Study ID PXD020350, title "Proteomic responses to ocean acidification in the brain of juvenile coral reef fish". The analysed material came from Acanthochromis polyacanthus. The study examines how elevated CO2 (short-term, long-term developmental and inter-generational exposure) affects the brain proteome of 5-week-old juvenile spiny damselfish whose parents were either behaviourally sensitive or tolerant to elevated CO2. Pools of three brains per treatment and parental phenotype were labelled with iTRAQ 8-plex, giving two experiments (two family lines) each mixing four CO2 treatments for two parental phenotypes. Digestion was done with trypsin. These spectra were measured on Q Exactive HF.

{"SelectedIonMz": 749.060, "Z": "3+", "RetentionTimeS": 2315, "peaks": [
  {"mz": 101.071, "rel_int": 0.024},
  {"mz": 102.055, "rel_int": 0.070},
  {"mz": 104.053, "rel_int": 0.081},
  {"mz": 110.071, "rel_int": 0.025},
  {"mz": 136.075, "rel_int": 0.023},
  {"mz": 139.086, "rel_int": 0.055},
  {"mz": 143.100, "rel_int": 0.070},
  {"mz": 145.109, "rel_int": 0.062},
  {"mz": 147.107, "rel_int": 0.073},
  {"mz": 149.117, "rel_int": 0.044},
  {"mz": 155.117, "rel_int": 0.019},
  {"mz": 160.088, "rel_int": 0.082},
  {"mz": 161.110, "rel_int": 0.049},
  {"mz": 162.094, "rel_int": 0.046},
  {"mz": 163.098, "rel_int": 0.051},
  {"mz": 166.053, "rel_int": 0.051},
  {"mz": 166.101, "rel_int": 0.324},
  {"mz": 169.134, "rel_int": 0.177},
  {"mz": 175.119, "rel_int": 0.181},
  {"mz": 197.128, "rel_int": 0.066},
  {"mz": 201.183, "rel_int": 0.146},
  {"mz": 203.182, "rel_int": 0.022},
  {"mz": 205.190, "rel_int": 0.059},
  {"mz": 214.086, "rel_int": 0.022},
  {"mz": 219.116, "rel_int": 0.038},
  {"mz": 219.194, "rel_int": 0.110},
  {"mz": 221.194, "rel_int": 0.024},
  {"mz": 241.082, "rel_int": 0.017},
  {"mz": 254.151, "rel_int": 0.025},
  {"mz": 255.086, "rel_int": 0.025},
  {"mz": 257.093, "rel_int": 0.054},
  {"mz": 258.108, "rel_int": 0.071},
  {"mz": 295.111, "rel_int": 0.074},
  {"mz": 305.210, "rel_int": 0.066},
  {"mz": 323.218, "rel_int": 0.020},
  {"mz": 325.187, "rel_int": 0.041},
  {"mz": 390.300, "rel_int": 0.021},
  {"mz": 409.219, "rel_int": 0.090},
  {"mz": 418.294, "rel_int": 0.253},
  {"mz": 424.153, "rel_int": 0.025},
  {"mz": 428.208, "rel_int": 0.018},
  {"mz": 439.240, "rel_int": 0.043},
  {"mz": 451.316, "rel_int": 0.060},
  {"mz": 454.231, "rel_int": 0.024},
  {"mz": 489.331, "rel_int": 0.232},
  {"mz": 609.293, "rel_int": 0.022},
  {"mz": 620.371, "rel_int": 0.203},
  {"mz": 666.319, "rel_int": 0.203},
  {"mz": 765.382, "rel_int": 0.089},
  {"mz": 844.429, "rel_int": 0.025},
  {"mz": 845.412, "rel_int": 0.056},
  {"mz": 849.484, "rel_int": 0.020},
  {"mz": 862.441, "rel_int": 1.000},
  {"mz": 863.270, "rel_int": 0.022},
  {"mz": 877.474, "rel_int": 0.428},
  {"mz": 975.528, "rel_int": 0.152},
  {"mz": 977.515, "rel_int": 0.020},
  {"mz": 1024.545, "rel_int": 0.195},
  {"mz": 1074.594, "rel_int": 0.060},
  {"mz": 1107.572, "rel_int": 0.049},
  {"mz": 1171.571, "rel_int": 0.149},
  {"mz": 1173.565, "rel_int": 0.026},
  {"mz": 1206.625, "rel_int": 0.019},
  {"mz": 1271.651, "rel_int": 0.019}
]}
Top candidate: (itraq8)-LAMQEFM(ox)VLPVGAESFR [99%]
Formula: C94[13C]7H161N24[15N]O28S2; Calculated mass: 2244.1590 Da; Share of listed intensity explained: 71%; Neutral mass: 2244.158 Da; Order not shown by the fragments: Q4-E5, A13-E14, S15-F16
What each peak is: 101.07 immonium Q, 102.06 immonium E, 104.05 immonium M, 169.13 PV-CO internal, 175.12 y1, 197.13 PV internal, 254.15 PVG internal, 258.11 QE internal, 295.11 FM(ox) internal, 305.21 tag ion, 325.19 PVGA internal, 390.30 a1, 409.22 y3, 418.29 b1, 424.15 EFM(ox) internal, 454.23 PVGAE internal, 489.33 b2, 609.29 y5, 620.37 b3, 666.32 y6, 765.38 y7, 844.43 y8-H2O, 845.41 y8-NH3, 849.48 a5, 862.44 y8, 877.47 b5, 975.53 y9, 1024.55 b6, 1074.59 y10, 1107.57 b7-CH4SO, 1171.57 b7